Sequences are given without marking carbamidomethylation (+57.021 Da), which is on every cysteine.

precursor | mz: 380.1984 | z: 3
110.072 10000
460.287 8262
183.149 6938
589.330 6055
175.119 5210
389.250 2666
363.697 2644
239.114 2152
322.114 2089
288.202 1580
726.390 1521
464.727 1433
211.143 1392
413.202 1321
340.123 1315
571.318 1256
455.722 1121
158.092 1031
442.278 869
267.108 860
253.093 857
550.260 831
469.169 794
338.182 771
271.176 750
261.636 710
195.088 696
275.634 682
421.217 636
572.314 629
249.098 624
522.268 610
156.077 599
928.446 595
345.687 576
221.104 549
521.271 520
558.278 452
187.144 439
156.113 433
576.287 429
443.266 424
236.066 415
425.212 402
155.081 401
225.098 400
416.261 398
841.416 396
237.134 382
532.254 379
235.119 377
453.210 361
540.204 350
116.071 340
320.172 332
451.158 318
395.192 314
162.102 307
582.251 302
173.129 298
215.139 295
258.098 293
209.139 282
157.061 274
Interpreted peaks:
| m/z | ion |
|---|---|
| 110.072 | H immonium |
| 460.287 | y4 |
| 183.149 | a2 |
| 589.330 | y5 |
| 175.119 | y1 |
| 389.250 | y3 |
| 363.697 | y6++ |
| 239.114 | int(HE-CO) |
| 322.114 | int(SDH-H2O) |
| 288.202 | y2 |
| 726.390 | y6 |
| 464.727 | y8++ |
| 211.143 | b2 |
| 413.202 | b4 |
| 340.123 | int(SDH) |
| 571.318 | y5-H2O |
| 455.722 | y8-H2O++ |
| 158.092 | y1-NH3 |
| 442.278 | y4-H2O |
| 267.108 | int(HE) |
| 253.093 | int(DH) |
| 550.260 | b5 |
| 469.169 | int(SDHE) |
| 271.176 | y2-NH3 |
| 275.634 | b5++ |
| 249.098 | int(HE-H2O) |
| 522.268 | a5 |
| 928.446 | y8 |
| 521.271 | y9++ |
| 187.144 | int(TL-CO) |
| 225.098 | int(DH-CO) |
| 841.416 | y7 |
| 532.254 | b5-H2O |
| 453.210 | int(ISDH) |
| 395.192 | b4-H2O |
| 215.139 | int(TL) |
Likeliest peptide: PISDHEATLR - low; alternatively PLSDHEATLR - low
These differ only by I and L, which have the same mass.
Precursor neutral mass: 1137.573 Da

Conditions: Sampled organism(s): Homo sapiens. Fragmentation used: HCD.